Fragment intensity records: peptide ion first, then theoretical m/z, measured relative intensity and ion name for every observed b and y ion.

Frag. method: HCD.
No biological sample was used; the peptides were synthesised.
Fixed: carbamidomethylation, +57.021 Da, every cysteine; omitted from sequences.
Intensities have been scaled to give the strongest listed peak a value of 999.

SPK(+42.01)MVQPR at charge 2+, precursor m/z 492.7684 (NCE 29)
175.119	40	y1
185.092	100	b2
272.172	210	y2
355.198	300	b3
400.230	170	y3
400.726	100	y6++
449.252	999	y7++
486.238	90	b4
499.299	380	y4
585.307	50	b5
630.339	659	y5
713.365	10	b6
800.445	480	y6
897.497	10	y7

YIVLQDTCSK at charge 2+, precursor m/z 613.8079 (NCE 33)
147.113	20	y1
234.145	70	y2
277.155	989	b2
369.658	20	y6++
376.223	230	b3
394.175	200	y3
426.200	40	y7++
475.734	10	y8++
489.307	20	b4
495.223	300	y4
610.250	340	y5
738.309	450	y6
851.393	739	y7
950.461	999	y8
1063.545	50	y9

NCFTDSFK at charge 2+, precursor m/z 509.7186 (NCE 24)
147.113	90	y1
275.081	500	b2
294.181	50	y2
372.682	10	y6++
381.213	110	y3
422.149	70	b3
452.697	330	y7++
496.240	150	y4
523.197	10	b4
597.288	430	y5
638.224	30	b5
744.356	999	y6
904.387	100	y7

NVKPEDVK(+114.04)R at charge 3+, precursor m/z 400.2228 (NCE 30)
175.119	500	y1
209.132	50	y2++
214.119	140	b2
258.666	50	y3++
391.706	40	b7++
417.257	549	y2
429.227	959	y6++
493.275	749	y7++
516.325	240	y3
542.809	200	y8++
631.352	460	y4
683.336	190	b6
760.395	390	y5
857.448	999	y6

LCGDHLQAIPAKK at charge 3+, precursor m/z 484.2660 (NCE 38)
147.113	280	y1
274.122	70	b2
275.208	330	y2
346.245	100	y3
412.690	40	b7++
443.298	999	y4
446.170	10	b4
503.314	70	y9++
556.382	70	y5
583.229	300	b5
589.338	50	y11++
627.419	100	y6
669.353	110	y12++
696.313	50	b6
755.477	100	y7
824.372	90	b7
868.561	80	y8
895.409	370	b8
1008.493	20	b9

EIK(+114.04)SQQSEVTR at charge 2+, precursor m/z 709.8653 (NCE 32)
175.119	60	y1
276.167	110	y2
375.235	110	y3
458.230	30	b7++
485.272	150	b3
504.278	60	y4
572.304	20	b4
588.802	290	y9++
591.310	250	y5
645.344	30	y10++
719.368	260	y6
828.421	10	b6
847.427	270	y7
934.459	999	y8
1176.597	180	y9

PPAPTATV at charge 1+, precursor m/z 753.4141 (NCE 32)
195.113	200	b2
219.134	60	y2
266.150	589	b3
290.171	60	y3
363.203	100	b4
391.219	30	y4
464.250	140	b5
488.271	999	y5
535.287	240	b6
559.309	130	y6
636.335	150	b7
656.361	390	y7

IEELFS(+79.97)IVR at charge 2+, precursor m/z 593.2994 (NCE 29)
175.119	220	y1
243.134	999	b2
274.187	140	y2
372.177	500	b3
485.261	60	b4
554.270	180	y4
701.338	170	y5
814.422	200	y6
943.465	440	y7
1072.507	200	y8

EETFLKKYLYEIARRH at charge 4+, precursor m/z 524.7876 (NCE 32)
156.077	100	y1
259.092	140	b2
326.704	120	y5++
391.225	90	y6++
450.254	70	y10+++
472.757	440	y7++
492.953	190	y11+++
520.277	999	b8++
529.299	500	y8++
530.647	320	y12+++
579.670	330	y13+++
610.830	619	y9++
613.353	549	y14+++
647.691	290	b15+++
656.367	90	y15+++
674.878	410	y10++
738.925	180	y11++
779.414	80	b12++
795.467	130	y12++

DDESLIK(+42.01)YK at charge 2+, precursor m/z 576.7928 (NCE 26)
147.113	110	y1
231.061	629	b2
310.176	290	y2
353.729	10	y5++
360.104	290	b3
397.245	30	y6++
447.136	190	b4
461.766	20	y7++
480.282	759	y3
560.220	100	b5
593.366	919	y4
673.304	40	b6
706.450	509	y5
793.482	999	y6
843.409	30	b7
922.524	430	y7